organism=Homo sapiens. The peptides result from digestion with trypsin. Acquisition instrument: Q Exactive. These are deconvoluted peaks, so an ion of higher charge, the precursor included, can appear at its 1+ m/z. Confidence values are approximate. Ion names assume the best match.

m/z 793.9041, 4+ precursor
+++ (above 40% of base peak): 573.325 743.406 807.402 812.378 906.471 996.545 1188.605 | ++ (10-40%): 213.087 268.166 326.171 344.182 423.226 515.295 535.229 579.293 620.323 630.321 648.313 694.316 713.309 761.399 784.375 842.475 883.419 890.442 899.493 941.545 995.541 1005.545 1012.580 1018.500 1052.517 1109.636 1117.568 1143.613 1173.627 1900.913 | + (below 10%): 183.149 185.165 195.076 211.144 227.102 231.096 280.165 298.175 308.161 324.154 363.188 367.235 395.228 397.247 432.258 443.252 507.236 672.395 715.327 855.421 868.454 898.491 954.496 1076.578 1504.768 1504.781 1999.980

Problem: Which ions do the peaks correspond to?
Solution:
268.166,internal-VAP
367.235,internal-VPAV
432.258,y(4)
507.236,a(4)
515.295,y(5)-CH4SO
535.229,b(4)
579.293,y(5)
620.323,a(5)
630.321,y(6)-CH4SO
648.313,b(5)
694.316,y(6)
743.406,y(7)-CH4SO
761.399,b(6)
807.402,y(7)
842.475,y(8)-CH4SO
890.442,b(7)
906.471,y(8)
941.545,y(9)-CH4SO
1005.545,y(9)
1012.580,y(10)-CH4SO
1018.500,b(8)
1076.578,y(10)
1109.636,y(11)-CH4SO
1117.568,b(9)
1173.627,y(11)
1188.605,b(10)
1900.913,b(17)
1999.980,b(18)

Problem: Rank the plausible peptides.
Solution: AYYHLLEQVAPKGDEEGVPAVVIDM[Oxidation]SGLR
Match probability: 0.99
Other candidates: none close